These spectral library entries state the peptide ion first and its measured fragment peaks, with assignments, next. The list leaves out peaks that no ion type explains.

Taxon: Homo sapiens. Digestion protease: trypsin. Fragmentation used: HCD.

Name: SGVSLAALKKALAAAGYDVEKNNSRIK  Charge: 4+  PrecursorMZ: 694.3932
129.102 <1.00> [y1-H2O+]
136.076 <0.20> [imm. Y]
145.061 <0.21> [b2+]
157.133 <0.23> [LA-CO internal]
173.128 <0.54> [SL-CO internal]
185.128 <0.35> [LA internal]
200.139 <0.27> [y3-NH3++]
201.123 <0.59> [SL internal]
244.129 <0.55> [b3+]
256.165 <0.20> [LAA internal]
272.160 <0.32> [SLA internal]
313.151 <0.41> [b4-H2O+]
331.162 <0.25> [b4+]
343.198 <0.23> [SLAA internal]
384.261 <0.38> [AALK internal]
426.236 <0.17> [b5-H2O+]
430.259 <0.17> [y7++]
544.315 <0.18> [y9++]
617.367 <0.21> [y5+]
711.871 <0.44> [y12++]
731.416 <0.55> [y6+]
747.387 <0.51> [y13++]
754.094 <0.31> [y21+++]
777.775 <0.49> [y22+++]
782.907 <0.62> [y14++]
815.471 <0.31> [y23+++]
818.426 <0.75> [y15++]
844.479 <0.77> [b18++]
859.511 <0.38> [y7+]
874.968 <0.26> [y16++]
875.470 <0.35> [y16++ iso1]
910.488 <0.57> [y17++]
974.535 <0.45> [y18++]
988.556 <0.38> [y8+]
1038.581 <0.25> [y19++]
1087.625 <0.18> [y9+]
1202.651 <0.31> [y10+]
Reliability: secure, 99%